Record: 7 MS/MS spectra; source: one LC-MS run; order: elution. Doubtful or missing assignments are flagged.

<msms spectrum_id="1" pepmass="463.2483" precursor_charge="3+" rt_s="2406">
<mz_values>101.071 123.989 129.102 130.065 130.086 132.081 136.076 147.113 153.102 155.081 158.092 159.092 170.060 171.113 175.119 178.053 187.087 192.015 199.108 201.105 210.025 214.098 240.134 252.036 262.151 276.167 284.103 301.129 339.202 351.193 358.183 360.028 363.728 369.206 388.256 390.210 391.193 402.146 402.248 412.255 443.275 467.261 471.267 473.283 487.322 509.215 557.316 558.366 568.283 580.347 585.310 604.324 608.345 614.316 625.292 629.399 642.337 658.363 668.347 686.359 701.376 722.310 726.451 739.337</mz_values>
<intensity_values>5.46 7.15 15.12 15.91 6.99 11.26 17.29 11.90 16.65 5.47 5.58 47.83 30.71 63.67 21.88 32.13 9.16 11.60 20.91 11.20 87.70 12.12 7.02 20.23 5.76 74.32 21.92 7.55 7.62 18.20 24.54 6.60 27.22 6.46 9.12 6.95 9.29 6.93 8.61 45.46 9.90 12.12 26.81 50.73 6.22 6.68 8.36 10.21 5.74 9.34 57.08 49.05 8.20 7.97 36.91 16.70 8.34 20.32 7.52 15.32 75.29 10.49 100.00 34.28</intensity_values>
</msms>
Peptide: RNSLNTPMAQVR isolated at M+1
Assignment confidence: 99%
Explained intensity: 30%
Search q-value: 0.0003
Peak assignments:
mz,ion
701.38,y6
585.31,b5
473.28,y4
604.32,y5
471.27,b4
358.18,b3
175.12,y1
658.36,a6
351.19,y6^2
686.36,b6
443.28,a4
402.25,y3
557.32,a5
668.35,b6-18
568.28,b5-17
158.09,y1-17
101.07,Imm-Q

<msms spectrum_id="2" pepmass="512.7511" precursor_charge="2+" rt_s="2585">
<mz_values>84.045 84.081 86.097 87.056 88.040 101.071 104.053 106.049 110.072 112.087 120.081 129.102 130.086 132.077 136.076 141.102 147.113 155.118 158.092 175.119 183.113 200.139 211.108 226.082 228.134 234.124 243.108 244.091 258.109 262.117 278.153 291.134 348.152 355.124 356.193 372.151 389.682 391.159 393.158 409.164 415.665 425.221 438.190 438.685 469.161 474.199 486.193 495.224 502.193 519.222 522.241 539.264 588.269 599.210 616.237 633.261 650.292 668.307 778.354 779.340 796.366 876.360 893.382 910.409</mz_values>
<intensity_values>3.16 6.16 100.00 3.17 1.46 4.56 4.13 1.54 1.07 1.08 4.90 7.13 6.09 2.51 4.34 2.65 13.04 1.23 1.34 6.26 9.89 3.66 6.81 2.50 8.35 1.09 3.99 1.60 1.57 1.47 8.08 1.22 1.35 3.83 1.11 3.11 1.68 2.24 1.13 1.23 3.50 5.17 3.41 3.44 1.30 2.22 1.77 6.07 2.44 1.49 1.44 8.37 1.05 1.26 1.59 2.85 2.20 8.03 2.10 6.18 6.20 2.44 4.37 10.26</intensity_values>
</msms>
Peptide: INQENFMK isolated at M+1
Assignment confidence: 99%
Explained intensity: 78%
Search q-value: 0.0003
Peak assignments:
mz,ion
86.10,Imm-L/I
147.11,y1
910.41,y7
539.26,y4
228.13,b2
278.15,y2
668.31,y5
129.10,y1-18
211.11,b2-17
796.37,y6
779.34,y6-17
84.08,Imm-K-17
130.09,y1-17
425.22,y3
120.08,Imm-F
101.07,Imm-Q
893.38,y7-17
104.05,Imm-M
243.11,int(NQ)
200.14,a2
87.06,Imm-N
84.05,Imm-E-18
372.15,int(NQE)
226.08,int(EN-18)
391.16,int(ENF)
650.29,y5-18
778.35,y6-18
486.19,int(NQEN)
389.68,y6-18^2
244.09,int(EN)
258.11,int(QE)
519.22,int(QENF)
262.12,int(NF)
522.24,y4-17
393.16,int(NFM)
356.19,b3
234.12,int(NF-28)

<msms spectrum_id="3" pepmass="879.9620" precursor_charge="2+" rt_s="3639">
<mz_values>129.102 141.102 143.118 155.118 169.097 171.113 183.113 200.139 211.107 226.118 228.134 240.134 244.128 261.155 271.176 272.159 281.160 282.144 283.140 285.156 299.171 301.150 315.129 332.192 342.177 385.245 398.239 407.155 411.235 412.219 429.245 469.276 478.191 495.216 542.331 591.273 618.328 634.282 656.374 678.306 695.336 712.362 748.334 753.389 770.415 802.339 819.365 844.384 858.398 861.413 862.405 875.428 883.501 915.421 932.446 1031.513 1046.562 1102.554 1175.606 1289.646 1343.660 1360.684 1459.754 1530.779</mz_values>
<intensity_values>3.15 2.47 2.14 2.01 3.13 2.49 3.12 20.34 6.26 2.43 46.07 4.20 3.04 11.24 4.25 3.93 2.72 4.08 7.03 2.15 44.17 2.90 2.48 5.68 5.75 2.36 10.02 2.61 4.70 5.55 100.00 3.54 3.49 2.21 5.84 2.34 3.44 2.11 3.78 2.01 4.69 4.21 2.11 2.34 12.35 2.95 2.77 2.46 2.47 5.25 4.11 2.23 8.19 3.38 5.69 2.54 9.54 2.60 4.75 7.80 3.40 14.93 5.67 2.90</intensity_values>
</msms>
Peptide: NLAVANEYINNIPANK isolated at M+1
Assignment confidence: 99%
Explained intensity: 86%
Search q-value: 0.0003
Peak assignments:
mz,ion
429.25,y4
228.13,b2
299.17,b3
200.14,a2
1360.68,y12
770.42,y7
261.16,y2
398.24,b4
1046.56,y9
883.50,y8
1289.65,y11
283.14,int(PAN)
211.11,b2-17
542.33,y5
342.18,int(INN)
332.19,y3
1459.75,y13
412.22,y4-17
1175.61,y10
411.24,y4-18
695.34,b7-17
271.18,a3
712.36,b7
282.14,b3-17
656.37,y6
469.28,b5
478.19,int(ANEY)
1343.66,y12-17
129.10,y1-18
169.10,int(PA)
244.13,y2-17
1530.78,y14
281.16,b3-18
407.16,int(NEY)
1102.55,b10
171.11,int(AV)
315.13,int(ANE)
141.10,int(PA-28)
858.40,b8-17
753.39,y7-17
875.43,b8
285.16,int(VAN)
143.12,int(AV-28)

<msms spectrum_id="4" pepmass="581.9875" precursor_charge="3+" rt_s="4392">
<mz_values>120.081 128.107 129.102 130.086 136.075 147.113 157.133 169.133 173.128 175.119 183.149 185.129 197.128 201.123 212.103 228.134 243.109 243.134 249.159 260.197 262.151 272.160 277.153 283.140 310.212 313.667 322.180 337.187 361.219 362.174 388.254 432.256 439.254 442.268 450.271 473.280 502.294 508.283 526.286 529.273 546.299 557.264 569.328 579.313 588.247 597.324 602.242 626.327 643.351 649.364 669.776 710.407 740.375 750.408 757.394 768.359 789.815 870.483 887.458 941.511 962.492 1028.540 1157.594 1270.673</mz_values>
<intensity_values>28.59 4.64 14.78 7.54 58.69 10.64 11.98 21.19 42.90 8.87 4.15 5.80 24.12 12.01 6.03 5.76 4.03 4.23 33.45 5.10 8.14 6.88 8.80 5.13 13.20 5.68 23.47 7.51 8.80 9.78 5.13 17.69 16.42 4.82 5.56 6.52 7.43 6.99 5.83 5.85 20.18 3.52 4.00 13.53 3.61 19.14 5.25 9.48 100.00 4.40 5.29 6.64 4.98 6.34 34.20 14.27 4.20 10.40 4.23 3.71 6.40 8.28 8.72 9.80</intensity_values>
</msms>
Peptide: YLPVIESALNPNAVSR isolated at M+1
Assignment confidence: 99%
Explained intensity: 66%
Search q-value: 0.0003
Peak assignments:
mz,ion
643.35,y6
136.08,Imm-Y
757.39,y7
249.16,a2
197.13,int(PV)
322.18,y6^2
169.13,int(PV-28)
546.30,y5
597.32,int(PVIESA)
432.26,y4
439.25,int(PVIE)
310.21,int(LPV)
157.13,int(AL-28)
870.48,y8
1270.67,y12
626.33,y6-17
175.12,y1
277.15,b2
361.22,y3
1157.59,y11
1028.54,y10
262.15,y2
272.16,int(SAL)
212.10,int(NP)
529.27,y5-17
526.29,int(PVIES)
185.13,int(AL)
228.13,int(LN)
313.67,y6-17^2
283.14,int(PNA)
243.13,int(IE)
941.51,y9

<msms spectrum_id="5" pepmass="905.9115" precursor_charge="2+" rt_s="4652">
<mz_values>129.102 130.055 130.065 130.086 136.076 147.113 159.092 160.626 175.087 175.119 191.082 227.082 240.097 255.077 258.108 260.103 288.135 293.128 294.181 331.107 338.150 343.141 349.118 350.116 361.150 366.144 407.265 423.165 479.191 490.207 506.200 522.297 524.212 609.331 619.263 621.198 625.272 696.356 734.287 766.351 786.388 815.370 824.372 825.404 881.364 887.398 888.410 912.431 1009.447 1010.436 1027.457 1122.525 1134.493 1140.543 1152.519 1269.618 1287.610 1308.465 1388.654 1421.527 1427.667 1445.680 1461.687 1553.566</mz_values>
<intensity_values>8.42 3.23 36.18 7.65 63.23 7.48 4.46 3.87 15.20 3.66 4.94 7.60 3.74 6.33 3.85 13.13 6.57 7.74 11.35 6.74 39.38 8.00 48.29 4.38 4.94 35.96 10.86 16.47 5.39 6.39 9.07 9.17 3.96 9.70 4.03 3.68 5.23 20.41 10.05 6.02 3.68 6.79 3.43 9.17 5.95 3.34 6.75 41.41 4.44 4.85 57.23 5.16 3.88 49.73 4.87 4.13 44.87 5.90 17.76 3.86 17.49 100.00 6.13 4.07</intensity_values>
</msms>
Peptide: YW[Oxidation]GTFLDSESSDLFK
Assignment confidence: 75%
Peak assignments:
mz,ion
1445.68,y13
136.08,Imm-Y
1027.46,y9
1140.54,y10
1287.61,y11
912.43,y8
338.15,a2
366.14,b2
696.36,y6
1388.65,y12
1427.67,y13-18
423.17,b3
260.10,int(W[Oxidation]G)
294.18,y2
407.27,y3
522.30,y4
825.40,y7
506.20,b4-18
129.10,y1-18
343.14,int(W[Oxidation]GT-18)
130.09,y1-17
147.11,y1
815.37,y14-18^2
766.35,b6-18
1122.53,y10-18
361.15,int(W[Oxidation]GT)
1010.44,y9-17
159.09,Imm-W
1009.45,y9-18
524.21,b4

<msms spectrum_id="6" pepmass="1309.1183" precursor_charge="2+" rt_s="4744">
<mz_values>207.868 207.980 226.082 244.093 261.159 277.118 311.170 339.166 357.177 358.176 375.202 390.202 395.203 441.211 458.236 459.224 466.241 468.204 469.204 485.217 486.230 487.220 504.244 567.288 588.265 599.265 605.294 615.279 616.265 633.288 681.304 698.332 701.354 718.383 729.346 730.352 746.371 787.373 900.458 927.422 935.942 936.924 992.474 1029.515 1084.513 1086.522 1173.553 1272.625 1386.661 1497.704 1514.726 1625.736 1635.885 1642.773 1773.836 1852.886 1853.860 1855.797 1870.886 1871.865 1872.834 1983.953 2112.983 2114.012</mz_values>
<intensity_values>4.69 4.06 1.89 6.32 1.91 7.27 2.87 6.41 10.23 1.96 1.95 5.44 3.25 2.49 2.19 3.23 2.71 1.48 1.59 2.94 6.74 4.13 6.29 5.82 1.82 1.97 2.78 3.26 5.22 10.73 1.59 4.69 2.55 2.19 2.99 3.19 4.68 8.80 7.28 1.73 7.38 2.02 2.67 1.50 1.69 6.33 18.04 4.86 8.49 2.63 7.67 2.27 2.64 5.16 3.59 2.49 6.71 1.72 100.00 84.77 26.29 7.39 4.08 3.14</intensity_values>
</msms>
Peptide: ENLFEIPMQQNVSGELGYTAGYR isolated at M+1
Assignment confidence: 99%
Explained intensity: 66%
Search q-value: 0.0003
Peak assignments:
mz,ion
1870.89,y17
1173.55,y11
633.29,b5
357.18,b3
787.37,y7
1386.66,y13
1514.73,y14
1983.95,y18
935.94,y17^2
900.46,y8
277.12,int(FE)
486.23,b4-18
1853.86,y17-17
339.17,b3-18
1086.52,y10
244.09,b2
504.24,b4
567.29,y5
390.20,int(LFE)
616.27,b5-17
1642.77,y15
1272.63,y12
698.33,int(PMQQNV)
746.37,b6
487.22,b4-17
2112.98,y19
1773.84,y16
615.28,b5-18
395.20,y3
730.35,y6
729.35,b6-17
485.22,int(PMQQ)
605.29,a5
466.24,y4
992.47,y18^2
1497.70,y14-17
375.20,int(NLF)
261.16,int(LF)
226.08,b2-18
927.42,y17-17^2
1084.51,b9-18

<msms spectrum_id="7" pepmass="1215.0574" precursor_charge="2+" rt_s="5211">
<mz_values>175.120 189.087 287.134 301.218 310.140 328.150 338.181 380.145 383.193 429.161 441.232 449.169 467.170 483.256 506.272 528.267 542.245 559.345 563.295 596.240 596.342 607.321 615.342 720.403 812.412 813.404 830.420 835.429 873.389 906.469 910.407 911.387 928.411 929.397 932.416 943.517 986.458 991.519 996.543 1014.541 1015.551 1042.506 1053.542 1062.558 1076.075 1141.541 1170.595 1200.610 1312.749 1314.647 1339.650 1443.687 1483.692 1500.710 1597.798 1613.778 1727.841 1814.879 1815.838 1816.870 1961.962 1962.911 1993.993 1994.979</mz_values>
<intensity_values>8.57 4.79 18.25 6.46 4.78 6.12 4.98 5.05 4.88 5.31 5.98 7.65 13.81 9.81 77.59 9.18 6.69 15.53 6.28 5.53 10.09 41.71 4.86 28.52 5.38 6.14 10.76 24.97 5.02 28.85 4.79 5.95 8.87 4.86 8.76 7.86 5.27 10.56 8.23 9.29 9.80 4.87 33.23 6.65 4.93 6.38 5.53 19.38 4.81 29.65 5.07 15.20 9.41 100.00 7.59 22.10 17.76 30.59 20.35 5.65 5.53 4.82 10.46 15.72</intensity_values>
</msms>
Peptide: STYDFSNLGENFFADITPAYR isolated at M+1
Assignment confidence: 99%
Explained intensity: 64%
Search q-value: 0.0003
Peak assignments:
mz,ion
1500.71,y13
506.27,y4
607.32,y5
1053.54,y9
1814.88,y16
1314.65,y11
906.47,y8
720.40,y6
835.43,y7
1613.78,y14
1200.61,y10
1727.84,y15
1443.69,y12
467.17,b4
1483.69,y13-17
928.41,b8
175.12,y1
449.17,b4-18
911.39,b8-17
1961.96,y17
596.24,b5-18
380.15,int(TYD)
338.18,y2
189.09,b2
910.41,b8-18

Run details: Origin (species): Segatella baroniae B14. Recorded for this sample: strain: B14; material: cells; medium: M2-B. Proteins were digested with trypsin. The mass spectrometer used was Q Exactive HF, with HCD as the fragmentation method.